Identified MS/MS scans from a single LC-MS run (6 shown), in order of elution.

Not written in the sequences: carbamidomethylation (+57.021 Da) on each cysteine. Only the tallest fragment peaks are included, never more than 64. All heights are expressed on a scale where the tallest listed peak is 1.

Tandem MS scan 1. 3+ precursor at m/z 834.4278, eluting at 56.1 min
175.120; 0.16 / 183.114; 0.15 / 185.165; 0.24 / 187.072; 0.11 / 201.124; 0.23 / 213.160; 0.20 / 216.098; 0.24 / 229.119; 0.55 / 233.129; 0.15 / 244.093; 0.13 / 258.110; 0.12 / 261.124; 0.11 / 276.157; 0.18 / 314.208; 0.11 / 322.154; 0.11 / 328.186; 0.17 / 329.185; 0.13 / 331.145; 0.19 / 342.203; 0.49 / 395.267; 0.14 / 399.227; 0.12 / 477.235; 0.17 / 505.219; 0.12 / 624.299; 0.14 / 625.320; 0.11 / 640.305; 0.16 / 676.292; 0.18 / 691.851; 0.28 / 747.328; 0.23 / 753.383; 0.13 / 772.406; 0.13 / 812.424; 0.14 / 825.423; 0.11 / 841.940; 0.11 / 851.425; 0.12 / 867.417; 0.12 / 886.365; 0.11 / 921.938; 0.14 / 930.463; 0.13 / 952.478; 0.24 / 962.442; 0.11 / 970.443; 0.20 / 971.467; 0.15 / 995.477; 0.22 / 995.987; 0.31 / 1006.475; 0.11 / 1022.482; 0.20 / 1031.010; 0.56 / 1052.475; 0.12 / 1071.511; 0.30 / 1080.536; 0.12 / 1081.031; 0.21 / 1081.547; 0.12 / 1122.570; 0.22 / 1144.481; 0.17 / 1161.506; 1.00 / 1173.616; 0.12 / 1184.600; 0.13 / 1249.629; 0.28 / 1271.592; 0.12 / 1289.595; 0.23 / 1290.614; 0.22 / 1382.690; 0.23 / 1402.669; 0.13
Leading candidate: LDLVAMQLNTLKPTSEAGNNDEK, 99%
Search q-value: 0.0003
Peak annotations:
175.120; 0.16 <n/a> / 183.114; 0.15 <n/a> / 185.165; 0.24 <LV-CO internal> / 187.072; 0.11 <n/a> / 201.124; 0.23 <a2> / 213.160; 0.20 <LV internal> / 216.098; 0.24 <NT internal> / 229.119; 0.55 <b2> / 233.129; 0.15 <n/a> / 244.093; 0.13 <n/a> / 258.110; 0.12 <EAG internal> / 261.124; 0.11 <n/a> / 276.157; 0.18 <y2> / 314.208; 0.11 <a3> / 322.154; 0.11 <n/a> / 328.186; 0.17 <DLV internal> / 329.185; 0.13 <LNT internal> / 331.145; 0.19 <AMQ internal> / 342.203; 0.49 <b3> / 395.267; 0.14 <n/a> / 399.227; 0.12 <DLVA internal> / 477.235; 0.17 <n/a> / 505.219; 0.12 <y4> / 624.299; 0.14 <n/a> / 625.320; 0.11 <n/a> / 640.305; 0.16 <n/a> / 676.292; 0.18 <y6> / 691.851; 0.28 <n/a> / 747.328; 0.23 <y7> / 753.383; 0.13 <n/a> / 772.406; 0.13 <n/a> / 812.424; 0.14 <n/a> / 825.423; 0.11 <n/a> / 841.940; 0.11 <n/a> / 851.425; 0.12 <n/a> / 867.417; 0.12 <n/a> / 886.365; 0.11 <n/a> / 921.938; 0.14 <n/a> / 930.463; 0.13 <n/a> / 952.478; 0.24 <n/a> / 962.442; 0.11 <n/a> / 970.443; 0.20 <n/a> / 971.467; 0.15 <n/a> / 995.477; 0.22 <y18++> / 995.987; 0.31 <y18++ isotope> / 1006.475; 0.11 <n/a> / 1022.482; 0.20 <y19-NH3++> / 1031.010; 0.56 <y19++> / 1052.475; 0.12 <n/a> / 1071.511; 0.30 <n/a> / 1080.536; 0.12 <y20++> / 1081.031; 0.21 <y20++ isotope> / 1081.547; 0.12 <n/a> / 1122.570; 0.22 <n/a> / 1144.481; 0.17 <y11-NH3> / 1161.506; 1.00 <y11> / 1173.616; 0.12 <n/a> / 1184.600; 0.13 <n/a> / 1249.629; 0.28 <n/a> / 1271.592; 0.12 <y12-H2O> / 1289.595; 0.23 <y12> / 1290.614; 0.22 <n/a> / 1382.690; 0.23 <n/a> / 1402.669; 0.13 <y13>

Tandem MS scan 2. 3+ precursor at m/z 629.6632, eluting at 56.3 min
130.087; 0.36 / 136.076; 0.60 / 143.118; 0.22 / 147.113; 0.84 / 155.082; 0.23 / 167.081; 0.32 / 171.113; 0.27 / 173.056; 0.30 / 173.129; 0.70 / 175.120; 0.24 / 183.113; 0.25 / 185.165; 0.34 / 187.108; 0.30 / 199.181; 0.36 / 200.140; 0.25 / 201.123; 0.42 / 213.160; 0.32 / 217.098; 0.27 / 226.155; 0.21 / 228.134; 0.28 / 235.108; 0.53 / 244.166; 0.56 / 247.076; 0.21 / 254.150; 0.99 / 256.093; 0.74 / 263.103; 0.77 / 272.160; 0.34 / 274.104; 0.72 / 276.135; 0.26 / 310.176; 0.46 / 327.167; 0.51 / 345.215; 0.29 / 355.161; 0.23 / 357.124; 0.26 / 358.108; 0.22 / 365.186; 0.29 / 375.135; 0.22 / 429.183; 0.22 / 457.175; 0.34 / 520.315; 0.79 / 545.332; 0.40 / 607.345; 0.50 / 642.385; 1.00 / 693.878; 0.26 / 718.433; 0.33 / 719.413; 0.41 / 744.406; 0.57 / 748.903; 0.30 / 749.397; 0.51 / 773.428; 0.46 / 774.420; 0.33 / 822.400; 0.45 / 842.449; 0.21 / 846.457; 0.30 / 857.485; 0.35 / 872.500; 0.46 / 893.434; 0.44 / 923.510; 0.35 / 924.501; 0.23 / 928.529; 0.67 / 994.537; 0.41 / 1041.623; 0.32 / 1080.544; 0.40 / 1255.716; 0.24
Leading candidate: GDTVQMDVIALHSPLYK, 99%
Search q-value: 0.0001
Peak annotations:
130.087; 0.36 <y1-NH3> / 136.076; 0.60 <Imm-Y> / 143.118; 0.22 <n/a> / 147.113; 0.84 <y1> / 155.082; 0.23 <n/a> / 167.081; 0.32 <n/a> / 171.113; 0.27 <n/a> / 173.056; 0.30 <b2> / 173.129; 0.70 <n/a> / 175.120; 0.24 <n/a> / 183.113; 0.25 <n/a> / 185.165; 0.34 <n/a> / 187.108; 0.30 <n/a> / 199.181; 0.36 <n/a> / 200.140; 0.25 <n/a> / 201.123; 0.42 <n/a> / 213.160; 0.32 <n/a> / 217.098; 0.27 <n/a> / 226.155; 0.21 <n/a> / 228.134; 0.28 <n/a> / 235.108; 0.53 <n/a> / 244.166; 0.56 <n/a> / 247.076; 0.21 <n/a> / 254.150; 0.99 <n/a> / 256.093; 0.74 <b3-H2O> / 263.103; 0.77 <n/a> / 272.160; 0.34 <n/a> / 274.104; 0.72 <b3> / 276.135; 0.26 <n/a> / 310.176; 0.46 <y2> / 327.167; 0.51 <n/a> / 345.215; 0.29 <n/a> / 355.161; 0.23 <b4-H2O> / 357.124; 0.26 <n/a> / 358.108; 0.22 <n/a> / 365.186; 0.29 <n/a> / 375.135; 0.22 <QMD internal> / 429.183; 0.22 <n/a> / 457.175; 0.34 <n/a> / 520.315; 0.79 <y4> / 545.332; 0.40 <n/a> / 607.345; 0.50 <y5> / 642.385; 1.00 <n/a> / 693.878; 0.26 <y12++> / 718.433; 0.33 <n/a> / 719.413; 0.41 <n/a> / 744.406; 0.57 <y6> / 748.903; 0.30 <y13-H2O++> / 749.397; 0.51 <y13-NH3++> / 773.428; 0.46 <n/a> / 774.420; 0.33 <n/a> / 822.400; 0.45 <n/a> / 842.449; 0.21 <n/a> / 846.457; 0.30 <n/a> / 857.485; 0.35 <y7> / 872.500; 0.46 <n/a> / 893.434; 0.44 <n/a> / 923.510; 0.35 <n/a> / 924.501; 0.23 <n/a> / 928.529; 0.67 <y8> / 994.537; 0.41 <n/a> / 1041.623; 0.32 <y9> / 1080.544; 0.40 <n/a> / 1255.716; 0.24 <y11>

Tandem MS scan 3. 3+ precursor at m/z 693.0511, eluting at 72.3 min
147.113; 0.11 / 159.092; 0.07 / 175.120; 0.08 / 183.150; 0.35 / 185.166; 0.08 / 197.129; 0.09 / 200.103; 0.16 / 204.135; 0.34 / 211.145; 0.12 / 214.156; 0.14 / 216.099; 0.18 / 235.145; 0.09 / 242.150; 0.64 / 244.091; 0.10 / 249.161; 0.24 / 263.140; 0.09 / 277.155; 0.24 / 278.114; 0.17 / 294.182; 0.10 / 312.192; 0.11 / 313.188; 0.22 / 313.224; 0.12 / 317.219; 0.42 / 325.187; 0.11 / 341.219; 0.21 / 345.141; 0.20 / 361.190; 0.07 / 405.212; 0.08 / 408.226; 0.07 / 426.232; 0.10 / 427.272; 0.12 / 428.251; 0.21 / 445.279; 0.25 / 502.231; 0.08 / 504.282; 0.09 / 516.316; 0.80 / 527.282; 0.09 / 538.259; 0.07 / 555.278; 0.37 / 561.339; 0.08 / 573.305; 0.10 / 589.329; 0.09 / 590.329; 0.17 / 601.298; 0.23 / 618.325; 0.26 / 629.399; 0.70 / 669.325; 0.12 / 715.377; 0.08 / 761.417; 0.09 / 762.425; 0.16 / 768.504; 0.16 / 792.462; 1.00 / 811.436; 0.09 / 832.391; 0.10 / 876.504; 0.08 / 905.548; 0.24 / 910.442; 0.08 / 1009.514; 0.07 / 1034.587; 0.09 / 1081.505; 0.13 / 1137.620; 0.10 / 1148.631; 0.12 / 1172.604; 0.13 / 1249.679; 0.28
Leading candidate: AGIVYNPITNELYLAQLGK, 99%
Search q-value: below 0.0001
Peak annotations:
147.113; 0.11 <y1> / 159.092; 0.07 <n/a> / 175.120; 0.08 <n/a> / 183.150; 0.35 <PI-CO internal> / 185.166; 0.08 <n/a> / 197.129; 0.09 <n/a> / 200.103; 0.16 <AQ internal> / 204.135; 0.34 <y2> / 211.145; 0.12 <PI internal> / 214.156; 0.14 <a3> / 216.099; 0.18 <TN internal> / 235.145; 0.09 <VY-CO internal> / 242.150; 0.64 <b3> / 244.091; 0.10 <NE internal> / 249.161; 0.24 <LY-CO internal> / 263.140; 0.09 <VY internal> / 277.155; 0.24 <LY internal> / 278.114; 0.17 <YN internal> / 294.182; 0.10 <PIT-H2O internal> / 312.192; 0.11 <PIT internal> / 313.188; 0.22 <LAQ internal> / 313.224; 0.12 <a4> / 317.219; 0.42 <y3> / 325.187; 0.11 <NPI internal> / 341.219; 0.21 <b4> / 345.141; 0.20 <TNE internal> / 361.190; 0.07 <n/a> / 405.212; 0.08 <n/a> / 408.226; 0.07 <n/a> / 426.232; 0.10 <n/a> / 427.272; 0.12 <n/a> / 428.251; 0.21 <y4-NH3> / 445.279; 0.25 <y4> / 502.231; 0.08 <n/a> / 504.282; 0.09 <b5> / 516.316; 0.80 <y5> / 527.282; 0.09 <n/a> / 538.259; 0.07 <n/a> / 555.278; 0.37 <PITNE internal> / 561.339; 0.08 <n/a> / 573.305; 0.10 <n/a> / 589.329; 0.09 <n/a> / 590.329; 0.17 <a6> / 601.298; 0.23 <b6-NH3> / 618.325; 0.26 <b6> / 629.399; 0.70 <y6> / 669.325; 0.12 <n/a> / 715.377; 0.08 <b7> / 761.417; 0.09 <n/a> / 762.425; 0.16 <n/a> / 768.504; 0.16 <n/a> / 792.462; 1.00 <y7> / 811.436; 0.09 <b8-NH3> / 832.391; 0.10 <n/a> / 876.504; 0.08 <n/a> / 905.548; 0.24 <y8> / 910.442; 0.08 <n/a> / 1009.514; 0.07 <n/a> / 1034.587; 0.09 <y9> / 1081.505; 0.13 <n/a> / 1137.620; 0.10 <n/a> / 1148.631; 0.12 <y10> / 1172.604; 0.13 <b11> / 1249.679; 0.28 <y11>

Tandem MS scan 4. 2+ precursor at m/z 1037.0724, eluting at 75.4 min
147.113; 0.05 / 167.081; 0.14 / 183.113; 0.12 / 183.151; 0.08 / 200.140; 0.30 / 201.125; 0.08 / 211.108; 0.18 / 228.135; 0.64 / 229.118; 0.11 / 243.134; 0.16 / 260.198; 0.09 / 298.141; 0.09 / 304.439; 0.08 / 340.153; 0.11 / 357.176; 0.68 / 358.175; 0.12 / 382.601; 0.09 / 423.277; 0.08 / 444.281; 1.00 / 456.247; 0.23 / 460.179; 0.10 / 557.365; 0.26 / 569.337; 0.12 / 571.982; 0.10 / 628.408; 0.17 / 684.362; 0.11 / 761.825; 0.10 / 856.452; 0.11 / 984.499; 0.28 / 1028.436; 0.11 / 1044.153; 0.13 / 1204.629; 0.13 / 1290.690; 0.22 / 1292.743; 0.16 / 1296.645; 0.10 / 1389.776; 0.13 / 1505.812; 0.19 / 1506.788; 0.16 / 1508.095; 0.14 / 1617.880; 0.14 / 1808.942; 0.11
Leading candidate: NLEVLDVSNNALYALPSLK, 99%
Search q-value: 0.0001
Peak annotations:
147.113; 0.05 <y1> / 167.081; 0.14 <n/a> / 183.113; 0.12 <SL-H2O internal> / 183.151; 0.08 <n/a> / 200.140; 0.30 <a2> / 201.125; 0.08 <SL internal> / 211.108; 0.18 <b2-NH3> / 228.135; 0.64 <b2> / 229.118; 0.11 <EV internal> / 243.134; 0.16 <LE internal> / 260.198; 0.09 <y2> / 298.141; 0.09 <n/a> / 304.439; 0.08 <n/a> / 340.153; 0.11 <b3-NH3> / 357.176; 0.68 <b3> / 358.175; 0.12 <n/a> / 382.601; 0.09 <n/a> / 423.277; 0.08 <n/a> / 444.281; 1.00 <y4> / 456.247; 0.23 <b4> / 460.179; 0.10 <n/a> / 557.365; 0.26 <y5> / 569.337; 0.12 <b5> / 571.982; 0.10 <n/a> / 628.408; 0.17 <y6> / 684.362; 0.11 <b6> / 761.825; 0.10 <n/a> / 856.452; 0.11 <n/a> / 984.499; 0.28 <b9> / 1028.436; 0.11 <n/a> / 1044.153; 0.13 <n/a> / 1204.629; 0.13 <n/a> / 1290.690; 0.22 <y12> / 1292.743; 0.16 <n/a> / 1296.645; 0.10 <n/a> / 1389.776; 0.13 <y13> / 1505.812; 0.19 <n/a> / 1506.788; 0.16 <n/a> / 1508.095; 0.14 <n/a> / 1617.880; 0.14 <y15> / 1808.942; 0.11 <n/a>

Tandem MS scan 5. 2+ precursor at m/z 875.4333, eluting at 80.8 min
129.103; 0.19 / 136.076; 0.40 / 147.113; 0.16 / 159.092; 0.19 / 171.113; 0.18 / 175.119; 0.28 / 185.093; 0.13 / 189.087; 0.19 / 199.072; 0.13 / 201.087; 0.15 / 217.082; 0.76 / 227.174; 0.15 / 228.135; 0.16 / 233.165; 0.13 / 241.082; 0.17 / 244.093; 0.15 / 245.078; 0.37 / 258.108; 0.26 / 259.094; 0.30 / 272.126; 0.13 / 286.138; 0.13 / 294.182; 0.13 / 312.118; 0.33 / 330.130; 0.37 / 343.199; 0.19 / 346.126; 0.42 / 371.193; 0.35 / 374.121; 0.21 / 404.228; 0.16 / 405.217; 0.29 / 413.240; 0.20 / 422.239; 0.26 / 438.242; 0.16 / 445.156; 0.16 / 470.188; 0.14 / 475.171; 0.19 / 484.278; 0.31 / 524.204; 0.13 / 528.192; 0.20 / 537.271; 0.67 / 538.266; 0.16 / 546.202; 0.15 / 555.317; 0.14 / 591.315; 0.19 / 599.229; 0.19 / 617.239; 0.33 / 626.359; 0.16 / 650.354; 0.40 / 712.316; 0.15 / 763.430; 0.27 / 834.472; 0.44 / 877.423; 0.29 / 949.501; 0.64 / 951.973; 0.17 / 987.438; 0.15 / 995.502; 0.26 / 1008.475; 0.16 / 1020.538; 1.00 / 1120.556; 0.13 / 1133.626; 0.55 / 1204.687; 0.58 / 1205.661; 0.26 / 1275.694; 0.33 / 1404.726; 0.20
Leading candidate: TDEEAALADALIDQFK, 99%
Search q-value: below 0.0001
Peak annotations:
129.103; 0.19 <y1-H2O> / 136.076; 0.40 <n/a> / 147.113; 0.16 <y1> / 159.092; 0.19 <n/a> / 171.113; 0.18 <n/a> / 175.119; 0.28 <n/a> / 185.093; 0.13 <n/a> / 189.087; 0.19 <a2> / 199.072; 0.13 <b2-H2O> / 201.087; 0.15 <EA internal> / 217.082; 0.76 <b2> / 227.174; 0.15 <LI internal> / 228.135; 0.16 <n/a> / 233.165; 0.13 <n/a> / 241.082; 0.17 <EE-H2O internal> / 244.093; 0.15 <DQ internal> / 245.078; 0.37 <DE internal> / 258.108; 0.26 <ADA internal> / 259.094; 0.30 <EE internal> / 272.126; 0.13 <EAA internal> / 286.138; 0.13 <n/a> / 294.182; 0.13 <y2> / 312.118; 0.33 <EEA-H2O internal> / 330.130; 0.37 <EEA internal> / 343.199; 0.19 <n/a> / 346.126; 0.42 <b3> / 371.193; 0.35 <ALAD internal> / 374.121; 0.21 <DEE internal> / 404.228; 0.16 <y3-H2O> / 405.217; 0.29 <y3-NH3> / 413.240; 0.20 <DALI internal> / 422.239; 0.26 <y3> / 438.242; 0.16 <n/a> / 445.156; 0.16 <DEEA internal> / 470.188; 0.14 <n/a> / 475.171; 0.19 <b4> / 484.278; 0.31 <n/a> / 524.204; 0.13 <n/a> / 528.192; 0.20 <b5-H2O> / 537.271; 0.67 <y4> / 538.266; 0.16 <n/a> / 546.202; 0.15 <b5> / 555.317; 0.14 <n/a> / 591.315; 0.19 <n/a> / 599.229; 0.19 <b6-H2O> / 617.239; 0.33 <b6> / 626.359; 0.16 <n/a> / 650.354; 0.40 <y5> / 712.316; 0.15 <b7-H2O> / 763.430; 0.27 <y6> / 834.472; 0.44 <y7> / 877.423; 0.29 <n/a> / 949.501; 0.64 <y8> / 951.973; 0.17 <n/a> / 987.438; 0.15 <b10> / 995.502; 0.26 <n/a> / 1008.475; 0.16 <n/a> / 1020.538; 1.00 <y9> / 1120.556; 0.13 <n/a> / 1133.626; 0.55 <y10> / 1204.687; 0.58 <n/a> / 1205.661; 0.26 <n/a> / 1275.694; 0.33 <y12> / 1404.726; 0.20 <y13>

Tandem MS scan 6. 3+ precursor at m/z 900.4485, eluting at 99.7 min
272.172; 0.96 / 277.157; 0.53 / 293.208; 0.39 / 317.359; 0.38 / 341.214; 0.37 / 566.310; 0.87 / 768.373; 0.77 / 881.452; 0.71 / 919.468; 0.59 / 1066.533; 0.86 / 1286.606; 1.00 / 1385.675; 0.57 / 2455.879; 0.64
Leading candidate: YLLNFGEVSQYVGYNALSDFFPR, 90%
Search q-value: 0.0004
Peak annotations:
272.172; 0.96 <y2> / 277.157; 0.53 <b2> / 293.208; 0.39 <n/a> / 317.359; 0.38 <n/a> / 341.214; 0.37 <n/a> / 566.310; 0.87 <y4> / 768.373; 0.77 <y6> / 881.452; 0.71 <y7> / 919.468; 0.59 <b8-NH3> / 1066.533; 0.86 <y9> / 1286.606; 1.00 <y11> / 1385.675; 0.57 <y12> / 2455.879; 0.64 <n/a>

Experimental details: Enzymatic digestion was performed using trypsin. How were the ions fragmented? By HCD.